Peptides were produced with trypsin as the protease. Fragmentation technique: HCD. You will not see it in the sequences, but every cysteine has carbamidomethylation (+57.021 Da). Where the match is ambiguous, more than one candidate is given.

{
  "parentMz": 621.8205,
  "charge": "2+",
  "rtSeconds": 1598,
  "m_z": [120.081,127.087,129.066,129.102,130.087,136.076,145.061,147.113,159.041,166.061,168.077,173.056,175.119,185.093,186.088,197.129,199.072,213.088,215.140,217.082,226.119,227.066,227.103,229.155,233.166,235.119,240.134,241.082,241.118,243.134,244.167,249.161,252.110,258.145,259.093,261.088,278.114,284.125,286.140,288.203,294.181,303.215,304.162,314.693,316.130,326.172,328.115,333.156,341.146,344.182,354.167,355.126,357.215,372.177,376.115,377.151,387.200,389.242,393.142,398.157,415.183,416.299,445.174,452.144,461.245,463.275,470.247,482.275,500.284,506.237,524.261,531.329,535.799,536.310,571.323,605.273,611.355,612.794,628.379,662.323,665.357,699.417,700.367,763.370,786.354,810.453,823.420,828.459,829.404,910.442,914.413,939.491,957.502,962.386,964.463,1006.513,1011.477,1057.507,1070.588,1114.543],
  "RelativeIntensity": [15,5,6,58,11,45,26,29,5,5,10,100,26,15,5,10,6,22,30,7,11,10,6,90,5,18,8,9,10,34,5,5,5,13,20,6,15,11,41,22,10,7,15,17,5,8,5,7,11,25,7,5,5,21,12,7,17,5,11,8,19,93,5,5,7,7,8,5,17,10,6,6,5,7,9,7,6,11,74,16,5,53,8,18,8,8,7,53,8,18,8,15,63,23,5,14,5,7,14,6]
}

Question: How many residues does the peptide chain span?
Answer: Residues: 10.

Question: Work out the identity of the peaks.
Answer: y1-H2O = 129.10, y1-NH3 = 130.09, a1 = 145.06, y1 = 147.11, b1 = 173.06, a2 = 258.15, int. APD = 284.13, b2 = 286.14, y2 = 303.22, y5^2+ = 314.69, int. PDI = 326.17, int. IEE-H2O = 354.17, int. IEE = 372.18, b3 = 415.18, y3 = 416.30, y8-H2O^2+ = 470.25, int. PDIR = 482.28, y4 = 531.33, y9^2+ = 535.80, y5-NH3 = 611.36, y5 = 628.38, y6 = 699.42, y7-H2O = 810.45, y7 = 828.46, y8-H2O = 939.49, y8 = 957.50, y9 = 1070.59

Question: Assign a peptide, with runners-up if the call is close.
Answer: (carb)-EIEEAPDIRK [almost certain, 99%]